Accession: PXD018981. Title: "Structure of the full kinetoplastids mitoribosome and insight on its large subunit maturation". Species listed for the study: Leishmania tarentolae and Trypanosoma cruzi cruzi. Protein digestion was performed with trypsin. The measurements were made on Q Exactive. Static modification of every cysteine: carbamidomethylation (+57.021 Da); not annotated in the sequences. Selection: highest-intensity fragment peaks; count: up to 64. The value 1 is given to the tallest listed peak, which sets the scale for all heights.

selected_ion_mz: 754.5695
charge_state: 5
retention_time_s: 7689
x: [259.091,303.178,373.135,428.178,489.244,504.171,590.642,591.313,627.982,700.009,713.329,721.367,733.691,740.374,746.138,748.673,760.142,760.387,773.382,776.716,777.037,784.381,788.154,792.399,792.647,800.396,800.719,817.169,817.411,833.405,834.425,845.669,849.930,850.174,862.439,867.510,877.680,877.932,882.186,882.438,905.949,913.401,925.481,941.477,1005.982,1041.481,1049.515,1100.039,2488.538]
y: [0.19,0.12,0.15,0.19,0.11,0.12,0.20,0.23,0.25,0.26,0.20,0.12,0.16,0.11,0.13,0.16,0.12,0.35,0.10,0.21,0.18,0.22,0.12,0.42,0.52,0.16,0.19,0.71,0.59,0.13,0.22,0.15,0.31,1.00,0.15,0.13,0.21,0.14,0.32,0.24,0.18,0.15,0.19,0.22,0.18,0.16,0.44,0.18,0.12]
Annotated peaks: 303.178 -> y2 +QR | 489.244 -> y4 +GE | 713.329 -> y6 +SH | 784.381 -> y7 +A | 913.401 -> y8 +E | 1041.481 -> y9 +Q | 862.439 -> y16^2+ | 905.949 -> y17^2+ +S | 941.477 -> y18^2+ +A | 627.982 -> y18^3+ | 1005.982 -> y19^2+ +E | 1049.515 -> y20^2+ +S | 700.009 -> y20^3+ | 1100.039 -> y21^2+ +T | 733.691 -> y21^3+ | 776.716 -> y22^3+ +E | 800.396 -> y23^3+ +A | 833.405 -> y24^3+ +V | 373.135 -> b4 | 504.171 -> b5 +M | 721.367 -> b15^2+
Rank 1: GGEEMVEGVRGAVVAETSEASGVKDVALQEASHGEQR, probability 0.90
Mods: none
Molecular formula: C154H254N48O60S
Precursor mass error: +2.4 ppm
Share of listed intensity explained: 34%
Protein: Uncharacterized protein (C3747_146g35, A0A2V2W7M5)
Species: Trypanosoma cruzi
Residues the ladder does not order: G1-E4, V6-V13, G22-L28, S32-H33, G34-E35, Q36-R37